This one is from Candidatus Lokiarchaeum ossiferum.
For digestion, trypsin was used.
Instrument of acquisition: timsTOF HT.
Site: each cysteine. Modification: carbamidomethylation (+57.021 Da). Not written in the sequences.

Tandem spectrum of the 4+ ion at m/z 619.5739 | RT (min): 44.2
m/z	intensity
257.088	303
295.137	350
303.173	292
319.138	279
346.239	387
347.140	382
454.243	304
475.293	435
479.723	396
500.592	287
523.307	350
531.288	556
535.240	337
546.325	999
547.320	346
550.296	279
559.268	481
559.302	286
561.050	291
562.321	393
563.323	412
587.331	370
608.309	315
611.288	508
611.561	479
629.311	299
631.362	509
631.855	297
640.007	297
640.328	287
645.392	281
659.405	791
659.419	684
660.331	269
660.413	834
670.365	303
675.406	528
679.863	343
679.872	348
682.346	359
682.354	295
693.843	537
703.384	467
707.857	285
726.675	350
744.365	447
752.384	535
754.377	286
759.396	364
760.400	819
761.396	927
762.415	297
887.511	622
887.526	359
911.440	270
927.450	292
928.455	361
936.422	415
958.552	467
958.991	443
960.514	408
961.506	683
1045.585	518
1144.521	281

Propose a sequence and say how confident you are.
NGFIQSLKDDPSQSAN(+0.98)LLAEAKK
Assignment confidence: fairly confident

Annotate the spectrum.
b3 at 319.138; y3 at 346.239; y4 at 475.293; y10 2+ at 523.307; y5 at 546.325; y11 2+ at 587.331; b11 2+ at 608.309; b6-H2O at 629.311; y6 at 659.405; y13-H2O 2+ at 670.365; b7 at 760.400; y8 at 887.526; y9 at 958.552; y10 at 1045.585

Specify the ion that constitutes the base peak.
The signal at m/z 546.325 is annotated y5: the last 5 residues (AEAKK), charge 1+.